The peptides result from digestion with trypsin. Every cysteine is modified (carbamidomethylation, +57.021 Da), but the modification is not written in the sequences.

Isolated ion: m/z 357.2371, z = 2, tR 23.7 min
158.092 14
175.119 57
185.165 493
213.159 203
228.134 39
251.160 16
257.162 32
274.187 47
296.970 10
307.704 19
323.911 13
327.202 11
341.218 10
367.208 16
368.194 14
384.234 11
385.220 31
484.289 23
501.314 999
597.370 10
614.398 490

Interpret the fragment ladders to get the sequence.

The precursor is at m/z 357.2371, its charge is 2+, and its neutral mass is 712.460 Da.

In the y series, reading runs from the C-terminus and begins at water plus a proton (19.018):
y1 175.119: +156.101 = R
y2 274.187: +99.068 = V
y 501.314: +227.127 = maybe A + R, or L/I + N, or Q + V; order not shown
y 614.398: +113.084 = L/I
From the final y ion to the whole peptide (MH+): 99.07 = V

b ladder as read from the N-terminus, with a proton (1.007) as the base:
b2 213.159: +212.152 = maybe L/I + V; order not shown
b 327.202: +114.043 = possibly N, or G + G
From: last b ion; to: whole peptide (MH+ - H2O); difference: 368.25 = an unread stretch

Across the two ladders, b 327.202 to the complement of y 274.187: 113.09 = L/I

The steps fix VL<gap 114.043>LVR, where a mass stands for residues that they leave open. L stands for leucine or isoleucine, which have the same mass.

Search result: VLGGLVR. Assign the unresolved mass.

- GG: calculated 114.043, observed 114.043
The peptide's calculated mass is 712.460 Da.

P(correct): 98%
Fragment ions: 158.092 [y1-NH3]; 175.119 [y1]; 185.165 [a2]; 213.159 [b2]; 228.134 [int(LGG)]; 251.160 [y5(2+)]; 257.162 [y2-NH3]; 274.187 [y2]; 307.704 [y6(2+)]; 327.202 [b4]; 341.218 [int(LGGL)]; 484.289 [y5-NH3]; 501.314 [y5]; 597.370 [y6-NH3]; 614.398 [y6]